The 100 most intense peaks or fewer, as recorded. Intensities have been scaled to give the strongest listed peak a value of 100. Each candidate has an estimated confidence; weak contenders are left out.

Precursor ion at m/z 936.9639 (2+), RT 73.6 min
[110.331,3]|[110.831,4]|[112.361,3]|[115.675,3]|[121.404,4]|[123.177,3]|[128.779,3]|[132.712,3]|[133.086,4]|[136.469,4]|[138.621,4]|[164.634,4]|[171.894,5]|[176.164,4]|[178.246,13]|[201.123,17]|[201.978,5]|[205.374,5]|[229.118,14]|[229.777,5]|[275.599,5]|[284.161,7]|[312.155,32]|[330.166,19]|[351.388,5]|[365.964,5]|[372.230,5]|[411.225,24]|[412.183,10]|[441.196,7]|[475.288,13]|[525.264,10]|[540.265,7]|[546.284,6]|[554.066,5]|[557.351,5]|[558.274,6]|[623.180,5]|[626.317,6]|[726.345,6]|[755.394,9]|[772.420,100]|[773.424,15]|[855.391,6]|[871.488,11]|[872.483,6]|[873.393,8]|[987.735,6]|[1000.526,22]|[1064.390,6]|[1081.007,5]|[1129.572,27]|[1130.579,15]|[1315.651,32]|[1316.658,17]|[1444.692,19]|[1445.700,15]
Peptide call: DLTVEWEEVPAENLTK
Estimated probability: 99%
Other possibilities: none close
Mods: none; Molecular formula: C83H129N19O30; Calculated mass: 1871.9153 Da; Mass error: -1.1 ppm; Share of listed intensity explained: 74%; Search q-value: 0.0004; Observed mass: 1871.913 Da; Residues the ladder does not order: D1-L2, P10-E12, N13-K16
Assigned peaks: [(201.12, "a2"), (229.12, "b2"), (312.16, "b3-H2O"), (330.17, "b3"), (411.23, "b4-H2O"), (412.18, "int. PAEN"), (475.29, "y4"), (525.26, "int. PAENL"), (540.27, "b5-H2O"), (558.27, "b5"), (626.32, "int. PAENLT"), (726.35, "b6-H2O"), (755.39, "y7-NH3"), (772.42, "y7"), (773.42, "y7 M+1"), (855.39, "b7-H2O"), (871.49, "y8"), (873.39, "b7"), (1000.53, "y9"), (1129.57, "y10"), (1130.58, "y10 M+1"), (1315.65, "y11"), (1316.66, "y11 M+1"), (1444.69, "y12"), (1445.70, "y12 M+1")]

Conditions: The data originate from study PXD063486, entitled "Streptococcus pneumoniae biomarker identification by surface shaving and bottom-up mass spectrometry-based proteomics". Organism: Streptococcus pneumoniae. Cells grown 18 h on Columbia blood agar, washed in PBS, immobilised in LPI flow cells, surface-shaved with trypsin 20 min, overnight digestion, desalted; nanoLC C18, 90 min gradient, Orbitrap DDA HCD, label-free quantification. Sample details: strain: CCUG 17113; material: intact cells (surface-shaved peptides); medium: Columbia agar with 5% horse blood; time: 18 h (stationary phase); extract: trypsin surface shaving; method: Orbitrap Fusion Lumos, DDA. Peptides were generated by digestion with trypsin.